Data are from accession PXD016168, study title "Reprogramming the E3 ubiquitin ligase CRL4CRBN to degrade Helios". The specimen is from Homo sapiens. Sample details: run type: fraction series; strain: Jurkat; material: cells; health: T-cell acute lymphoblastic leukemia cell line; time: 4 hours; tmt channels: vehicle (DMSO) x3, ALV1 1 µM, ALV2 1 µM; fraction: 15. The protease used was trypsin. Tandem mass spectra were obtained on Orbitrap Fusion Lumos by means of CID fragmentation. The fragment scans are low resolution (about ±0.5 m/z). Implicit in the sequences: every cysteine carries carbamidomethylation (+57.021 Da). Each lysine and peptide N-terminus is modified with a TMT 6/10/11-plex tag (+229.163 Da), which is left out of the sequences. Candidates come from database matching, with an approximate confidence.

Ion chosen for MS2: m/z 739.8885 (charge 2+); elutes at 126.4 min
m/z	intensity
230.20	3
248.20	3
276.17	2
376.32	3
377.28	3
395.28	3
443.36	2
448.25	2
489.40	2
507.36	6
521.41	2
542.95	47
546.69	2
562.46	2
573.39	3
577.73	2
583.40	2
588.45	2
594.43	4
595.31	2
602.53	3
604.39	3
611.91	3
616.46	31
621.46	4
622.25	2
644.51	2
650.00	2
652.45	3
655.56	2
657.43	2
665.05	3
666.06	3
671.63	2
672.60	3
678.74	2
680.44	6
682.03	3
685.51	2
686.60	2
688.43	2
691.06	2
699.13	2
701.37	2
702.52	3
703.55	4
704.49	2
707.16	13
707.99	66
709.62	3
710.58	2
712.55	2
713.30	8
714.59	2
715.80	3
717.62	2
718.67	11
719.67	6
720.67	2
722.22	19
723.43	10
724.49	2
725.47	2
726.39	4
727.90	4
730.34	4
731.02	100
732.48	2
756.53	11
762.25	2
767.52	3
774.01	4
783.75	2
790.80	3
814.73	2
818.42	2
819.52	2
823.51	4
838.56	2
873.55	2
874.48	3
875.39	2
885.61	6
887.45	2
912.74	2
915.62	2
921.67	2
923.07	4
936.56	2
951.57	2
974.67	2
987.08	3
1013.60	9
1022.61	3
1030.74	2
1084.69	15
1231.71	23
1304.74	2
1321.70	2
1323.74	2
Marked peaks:
m/z 230.20: y_2-H2O
m/z 248.20: y_2
m/z 377.28: y_3-H2O
m/z 395.28: y_3
m/z 594.43: y_5
m/z 595.31: y_5 iso1
m/z 657.43: b_4
m/z 723.43: y_6
m/z 724.49: y_6 iso1
m/z 731.02: parent-H2O^2
m/z 756.53: b_5
m/z 885.61: b_6
m/z 1013.60: b_7
m/z 1084.69: b_8
m/z 1231.71: b_9
Match: EAINVEQAFQT (confident, 99%)
Modified residues: only the fixed ones | Calculated mass: 1477.7616 Da | Intensity explained: 33% | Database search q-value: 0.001 | Source protein: Ras-related protein Rab-7a (RAB7A, P51149) | Location: 158-168 | Species: Homo sapiens | Neutral mass: 1477.762 Da | Peptide ends: one end was not made by the enzyme